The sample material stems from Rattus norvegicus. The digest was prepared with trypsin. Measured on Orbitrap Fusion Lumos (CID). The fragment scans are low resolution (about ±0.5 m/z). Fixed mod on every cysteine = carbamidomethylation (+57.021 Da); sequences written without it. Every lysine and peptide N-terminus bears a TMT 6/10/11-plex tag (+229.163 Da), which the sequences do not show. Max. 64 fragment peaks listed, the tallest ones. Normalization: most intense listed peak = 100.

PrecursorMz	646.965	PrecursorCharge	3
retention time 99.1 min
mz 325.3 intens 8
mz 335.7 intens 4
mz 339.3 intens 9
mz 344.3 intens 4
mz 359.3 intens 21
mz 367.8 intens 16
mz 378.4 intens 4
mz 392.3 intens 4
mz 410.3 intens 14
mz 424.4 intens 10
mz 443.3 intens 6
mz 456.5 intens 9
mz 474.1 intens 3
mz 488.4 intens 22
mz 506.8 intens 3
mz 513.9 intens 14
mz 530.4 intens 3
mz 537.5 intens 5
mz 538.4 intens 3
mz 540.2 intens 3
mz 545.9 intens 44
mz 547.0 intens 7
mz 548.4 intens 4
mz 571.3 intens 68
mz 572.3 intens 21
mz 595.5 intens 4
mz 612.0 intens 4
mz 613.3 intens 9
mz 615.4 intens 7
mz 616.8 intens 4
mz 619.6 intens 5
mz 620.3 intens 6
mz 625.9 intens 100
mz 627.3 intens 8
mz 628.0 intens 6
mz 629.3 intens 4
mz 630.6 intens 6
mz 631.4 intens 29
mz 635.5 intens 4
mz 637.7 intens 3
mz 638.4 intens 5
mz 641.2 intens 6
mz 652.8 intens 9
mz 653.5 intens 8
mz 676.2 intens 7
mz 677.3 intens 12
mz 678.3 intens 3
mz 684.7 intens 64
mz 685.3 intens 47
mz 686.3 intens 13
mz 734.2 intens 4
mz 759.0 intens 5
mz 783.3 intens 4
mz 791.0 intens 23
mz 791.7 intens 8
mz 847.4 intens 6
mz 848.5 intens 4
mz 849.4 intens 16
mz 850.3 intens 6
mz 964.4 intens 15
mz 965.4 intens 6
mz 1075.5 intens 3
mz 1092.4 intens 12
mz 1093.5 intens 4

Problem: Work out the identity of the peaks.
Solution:
m/z 359.3: y3
m/z 571.3: y5
m/z 686.3: y6
m/z 849.4: y7
m/z 964.4: y8
m/z 1092.4: y9
m/z 540.2: b2
m/z 677.3: b3
m/z 339.3: b3++
m/z 367.8: b4++
m/z 847.4: b5
m/z 424.4: b5++
m/z 488.4: b6++
m/z 545.9: b7++
m/z 627.3: b8++
m/z 684.7: b9++
m/z 791.0: b11++
m/z 1075.5: y9-NH3
m/z 572.3: y5 iso1
m/z 678.3: b3 iso1
m/z 848.5: b5 iso1
m/z 850.3: y7 iso1
m/z 965.4: y8 iso1
m/z 1093.5: y9 iso1

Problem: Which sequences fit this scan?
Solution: M(+15.99)YHGIQDYDPDSPR
ID confidence: 99%